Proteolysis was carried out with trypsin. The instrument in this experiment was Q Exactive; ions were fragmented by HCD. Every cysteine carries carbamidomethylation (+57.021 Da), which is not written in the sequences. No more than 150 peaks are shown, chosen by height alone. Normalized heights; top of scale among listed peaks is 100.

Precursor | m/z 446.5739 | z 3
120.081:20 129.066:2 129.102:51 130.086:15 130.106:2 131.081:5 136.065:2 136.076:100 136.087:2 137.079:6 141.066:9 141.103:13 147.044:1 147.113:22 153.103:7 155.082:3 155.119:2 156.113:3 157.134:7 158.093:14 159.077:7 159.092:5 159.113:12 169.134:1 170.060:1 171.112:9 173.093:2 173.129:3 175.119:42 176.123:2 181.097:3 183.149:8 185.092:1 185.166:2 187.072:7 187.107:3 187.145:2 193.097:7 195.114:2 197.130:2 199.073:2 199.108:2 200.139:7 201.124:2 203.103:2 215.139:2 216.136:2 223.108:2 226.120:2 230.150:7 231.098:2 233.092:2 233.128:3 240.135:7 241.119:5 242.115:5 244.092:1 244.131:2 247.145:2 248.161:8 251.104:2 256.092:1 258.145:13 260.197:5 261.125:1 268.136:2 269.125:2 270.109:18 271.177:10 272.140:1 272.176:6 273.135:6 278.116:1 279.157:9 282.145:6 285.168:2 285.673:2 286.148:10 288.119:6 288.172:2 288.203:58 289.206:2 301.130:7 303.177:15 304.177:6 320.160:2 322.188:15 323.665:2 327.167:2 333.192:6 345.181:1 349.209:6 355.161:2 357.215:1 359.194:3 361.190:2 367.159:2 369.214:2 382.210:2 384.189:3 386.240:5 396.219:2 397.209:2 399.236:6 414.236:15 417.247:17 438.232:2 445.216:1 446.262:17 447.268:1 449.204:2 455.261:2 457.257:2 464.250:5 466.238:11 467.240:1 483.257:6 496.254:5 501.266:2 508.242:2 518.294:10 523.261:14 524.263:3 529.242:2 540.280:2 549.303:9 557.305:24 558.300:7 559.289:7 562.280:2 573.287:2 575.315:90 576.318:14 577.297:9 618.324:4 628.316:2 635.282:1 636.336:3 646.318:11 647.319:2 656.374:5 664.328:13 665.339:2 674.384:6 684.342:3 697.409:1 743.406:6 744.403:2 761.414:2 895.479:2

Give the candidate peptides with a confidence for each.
{"KEGVYSVGTELR": "99%"}

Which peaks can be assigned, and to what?
131.081 is GT-CO internal, 136.076 is immonium Y, 137.079 is immonium Y iso1, 141.066 is GT-H2O internal, 158.093 is y_1-NH3, 159.077 is GT internal, 159.113 is SV-CO internal, 175.119 is y_1, 176.123 is y_1 iso1, 187.072 is EG internal, 187.107 is SV internal, 199.108 is b_4-NH3++, 203.103 is TE-CO internal, 223.108 is YS-CO internal, 226.120 is SVG-H2O internal, 230.150 is a_2, 231.098 is TE internal, 233.092 is YS-H2O internal, 240.135 is b_2-H2O, 241.119 is b_2-NH3, 244.131 is SVG internal, 251.104 is YS internal, 258.145 is b_2, 270.109 is GTE-H2O internal, 271.177 is y_2-NH3, 279.157 is y_5-H2O++, 288.119 is GTE internal, 288.203 is y_2, 289.206 is y_2 iso1, 320.160 is GVY internal, 323.665 is b_6-H2O++, 386.240 is a_4, 397.209 is b_4-NH3, 399.236 is y_3-H2O, 414.236 is b_4, 417.247 is y_3, 449.204 is EGVY internal, 501.266 is y_4-NH3, 518.294 is y_4, 549.303 is a_5, 557.305 is y_5-H2O, 559.289 is b_5-H2O, 575.315 is y_5, 576.318 is y_5 iso1, 577.297 is b_5, 636.336 is a_6, 646.318 is b_6-H2O, 647.319 is b_6-H2O iso1, 656.374 is y_6-H2O, 664.328 is b_6, 674.384 is y_6, 743.406 is y_7-H2O, 761.414 is y_7

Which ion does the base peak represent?
m/z 136.076 is labelled immonium Y, which refers to the immonium ion of tyrosine.

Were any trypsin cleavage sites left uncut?
The chain stayed uncut after K1, which makes 1.

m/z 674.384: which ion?
Ion: y_6. m/z: 674.384. Corresponds to the last 6 residues (VGTELR), charge 1+.

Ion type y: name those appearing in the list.
y1, y2, y3, y4, y5, y6 and y7.